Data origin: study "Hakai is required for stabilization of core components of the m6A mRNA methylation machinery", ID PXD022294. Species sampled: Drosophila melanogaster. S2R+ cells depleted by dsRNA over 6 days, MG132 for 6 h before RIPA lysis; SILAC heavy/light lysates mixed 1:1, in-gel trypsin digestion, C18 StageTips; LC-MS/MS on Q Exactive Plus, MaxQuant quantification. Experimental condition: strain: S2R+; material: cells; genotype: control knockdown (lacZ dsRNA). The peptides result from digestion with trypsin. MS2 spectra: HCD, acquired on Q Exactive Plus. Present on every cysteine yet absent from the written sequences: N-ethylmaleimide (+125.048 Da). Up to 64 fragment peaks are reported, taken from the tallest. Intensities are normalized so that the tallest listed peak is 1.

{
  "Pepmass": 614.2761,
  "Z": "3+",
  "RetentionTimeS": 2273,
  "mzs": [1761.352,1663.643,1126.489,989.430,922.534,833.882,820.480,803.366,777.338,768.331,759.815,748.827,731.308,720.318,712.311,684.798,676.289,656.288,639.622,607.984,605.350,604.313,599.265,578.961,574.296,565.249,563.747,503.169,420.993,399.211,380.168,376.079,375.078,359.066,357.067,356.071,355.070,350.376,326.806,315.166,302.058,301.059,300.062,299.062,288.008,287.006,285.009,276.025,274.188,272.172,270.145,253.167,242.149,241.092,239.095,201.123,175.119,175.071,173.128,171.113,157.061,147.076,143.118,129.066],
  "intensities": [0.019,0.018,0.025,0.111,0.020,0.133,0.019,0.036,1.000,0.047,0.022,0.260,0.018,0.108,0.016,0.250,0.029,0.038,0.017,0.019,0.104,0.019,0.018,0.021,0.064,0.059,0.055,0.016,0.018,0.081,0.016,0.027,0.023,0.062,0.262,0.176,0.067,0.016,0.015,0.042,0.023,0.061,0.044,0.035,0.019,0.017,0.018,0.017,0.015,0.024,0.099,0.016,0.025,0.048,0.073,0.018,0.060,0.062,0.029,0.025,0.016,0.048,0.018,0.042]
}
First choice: SSLGGAGGGAHGENDGENVR, probability 99%
Modifications: none | Calculated monoisotopic mass: 1839.8096 Da | Error: -1.7 ppm | Matched intensity: 63% | Bonds covered: 13 of 19 | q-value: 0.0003
Identified fragments: int(GA) (129.066); int(LG-CO) (143.118); a2 (147.076); b2-H2O (157.061); int(LG) (171.113); int(SL-CO) (173.128); b2 (175.071); y1 (175.119); int(SL) (201.123); b3-H2O (270.145); y2 (274.188); int(SLGG) (315.166); y10++ (563.747); y5 (574.296); y11++ (599.265); y13++ (656.288); y14-NH3++ (676.289); y14++ (684.798); y15++ (720.318); y16++ (748.827); y17-H2O++ (768.331); y17++ (777.338); y7 (803.366); y18++ (833.882); y9 (989.430); y10 (1126.489)